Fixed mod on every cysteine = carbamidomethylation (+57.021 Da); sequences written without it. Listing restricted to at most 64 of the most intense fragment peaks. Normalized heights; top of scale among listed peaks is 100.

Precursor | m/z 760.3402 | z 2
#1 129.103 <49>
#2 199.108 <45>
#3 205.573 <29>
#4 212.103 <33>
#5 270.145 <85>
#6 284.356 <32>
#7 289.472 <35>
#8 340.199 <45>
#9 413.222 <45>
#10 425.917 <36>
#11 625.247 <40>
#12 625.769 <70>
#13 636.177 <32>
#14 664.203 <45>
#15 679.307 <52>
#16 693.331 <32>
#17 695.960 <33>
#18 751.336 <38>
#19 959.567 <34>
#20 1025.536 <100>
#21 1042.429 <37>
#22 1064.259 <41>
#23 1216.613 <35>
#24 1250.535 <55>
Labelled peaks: [(129.103, "y1-H2O+"), (199.108, "b2+"), (270.145, "b3+"), (625.769, "y12++"), (679.307, "y6+"), (751.336, "p-H2O++"), (1250.535, "y12+")]
Best candidate: TPAPGDSNTPCSSTK
Posterior probability: 60%
Measured neutral mass: 1518.666 Da

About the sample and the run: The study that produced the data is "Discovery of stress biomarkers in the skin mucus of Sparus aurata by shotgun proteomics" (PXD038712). Origin (species): Sparus aurata. Skin mucus diluted, solubilised with DTT/EDTA buffer, cleaned up with a 2D clean-up kit, SP3 preparation, trypsin/LysC digestion; nanoLC C18 (50 cm) on Q Exactive, positive DDA top-10 HCD. Recorded for this sample: material: skin mucus; treatment: hypoxia. The digestion used trypsin. Data acquired on Q Exactive.